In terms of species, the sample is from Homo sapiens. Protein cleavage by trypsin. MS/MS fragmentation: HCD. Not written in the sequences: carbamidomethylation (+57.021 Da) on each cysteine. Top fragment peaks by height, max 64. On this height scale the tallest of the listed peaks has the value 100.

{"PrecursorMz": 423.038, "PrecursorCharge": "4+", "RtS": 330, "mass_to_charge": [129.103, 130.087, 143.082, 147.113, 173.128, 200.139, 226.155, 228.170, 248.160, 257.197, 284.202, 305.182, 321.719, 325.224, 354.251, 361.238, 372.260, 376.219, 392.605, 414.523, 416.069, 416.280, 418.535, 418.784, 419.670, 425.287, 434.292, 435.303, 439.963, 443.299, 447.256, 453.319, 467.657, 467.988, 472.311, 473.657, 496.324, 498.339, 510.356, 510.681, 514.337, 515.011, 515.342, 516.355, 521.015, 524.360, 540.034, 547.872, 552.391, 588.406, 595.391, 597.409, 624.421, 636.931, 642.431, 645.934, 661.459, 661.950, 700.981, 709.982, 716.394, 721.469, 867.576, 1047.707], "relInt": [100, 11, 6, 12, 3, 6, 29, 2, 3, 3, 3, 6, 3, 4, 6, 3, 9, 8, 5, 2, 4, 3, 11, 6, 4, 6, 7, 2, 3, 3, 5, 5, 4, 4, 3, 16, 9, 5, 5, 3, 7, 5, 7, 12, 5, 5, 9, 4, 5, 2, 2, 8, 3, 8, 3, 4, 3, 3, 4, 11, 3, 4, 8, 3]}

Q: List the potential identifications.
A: AAKPKVVKPKKAAPKK
Estimated probability: 99%

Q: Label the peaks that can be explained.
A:
147.113,y1
372.260,y3
443.299,y4
514.337,y5
642.431,y6
321.719,y6^2
867.576,y8
434.292,y8^2
498.339,y9^2
547.872,y10^2
597.409,y11^2
661.459,y12^2
709.982,y13^2
473.657,y13^3
516.355,y14^3
540.034,y15^3
143.082,b2
496.324,b5
595.391,b6
1047.707,b10
524.360,b10^2
588.406,b11^2
392.605,b11^3
416.280,b12^3
439.963,b13^3
472.311,b14^3
515.011,b15^3
129.103,y1-H2O
130.087,y1-NH3
257.197,y2-H2O
354.251,y3-H2O
425.287,y4-H2O
418.535,precursor-H2O^4
418.784,precursor-NH3^4
200.139,internal AK
226.155,internal KP
228.170,internal KV
325.224,internal PKV
453.319,internal KPKV
552.391,internal PKVVK
515.342,b15^3 M+1

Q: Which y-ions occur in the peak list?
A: y1, y3, y4, y5, y6, y8, y9, y10, y11, y12, y13, y14 and y15.